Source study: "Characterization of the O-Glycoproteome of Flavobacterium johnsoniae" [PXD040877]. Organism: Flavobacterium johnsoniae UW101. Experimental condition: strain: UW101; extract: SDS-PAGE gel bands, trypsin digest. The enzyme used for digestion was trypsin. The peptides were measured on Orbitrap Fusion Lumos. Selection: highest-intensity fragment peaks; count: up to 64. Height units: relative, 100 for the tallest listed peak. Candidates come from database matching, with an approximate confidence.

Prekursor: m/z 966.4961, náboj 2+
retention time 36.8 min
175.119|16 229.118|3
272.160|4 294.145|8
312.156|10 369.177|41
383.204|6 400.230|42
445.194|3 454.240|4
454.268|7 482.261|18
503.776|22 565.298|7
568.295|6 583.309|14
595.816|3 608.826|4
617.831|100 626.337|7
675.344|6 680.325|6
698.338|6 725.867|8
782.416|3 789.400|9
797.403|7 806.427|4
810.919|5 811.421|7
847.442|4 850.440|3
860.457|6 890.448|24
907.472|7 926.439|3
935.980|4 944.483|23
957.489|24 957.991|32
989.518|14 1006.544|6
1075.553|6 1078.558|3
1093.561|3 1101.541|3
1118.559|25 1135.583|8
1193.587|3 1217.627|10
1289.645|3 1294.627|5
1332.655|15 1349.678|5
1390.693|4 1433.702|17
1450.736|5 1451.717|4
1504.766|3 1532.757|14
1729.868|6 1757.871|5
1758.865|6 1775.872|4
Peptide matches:
* (pyro)-QTVGLTDVEVTYSRPGAR [99%]
Modified residues: cyclisation to pyroglutamate on the N-terminus | Monoisotopic mass: 1930.9749 Da | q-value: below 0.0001 | Observed mass: 1930.978 Da
Annotated peaks: y1 at 175.12 | internal-VE at 229.12 | internal-GLT at 272.16 | b3-H2O at 294.15 | b3 at 312.16 | b4 at 369.18 | y4-NH3 at 383.20 | y4 at 400.23 | internal-TDVE at 445.19 | a5 at 454.27 | b5 at 482.26 | y9 2+ at 503.78 | b6-H2O at 565.30 | y10 2+ at 568.30 | b6 at 583.31 | y11-H2O 2+ at 608.83 | y11 2+ at 617.83 | y6-NH3 at 626.34 | y12 2+ at 675.34 | b7-H2O at 680.33 | b7 at 698.34 | y13 2+ at 725.87 | y14 2+ at 782.42 | y7-NH3 at 789.40 | b8 at 797.40 | y7 at 806.43 | y15 2+ at 810.92 | y15 2+ iso1 at 811.42 | y16 2+ at 860.46 | y8-NH3 at 890.45 | y8 at 907.47 | b9 at 926.44 | parent-H2O 2+ at 957.49 | parent-NH3 2+ at 957.99 | y9-NH3 at 989.52 | y9 at 1006.54 | y10-NH3 at 1118.56 | y10 at 1135.58 | y11-NH3 at 1217.63 | y12-NH3 at 1332.66 | y12 at 1349.68 | y13-NH3 at 1433.70 | y13 at 1450.74 | a14 at 1504.77 | b14 at 1532.76 | a17 at 1729.87 | b17 at 1757.87 | b17 iso1 at 1758.87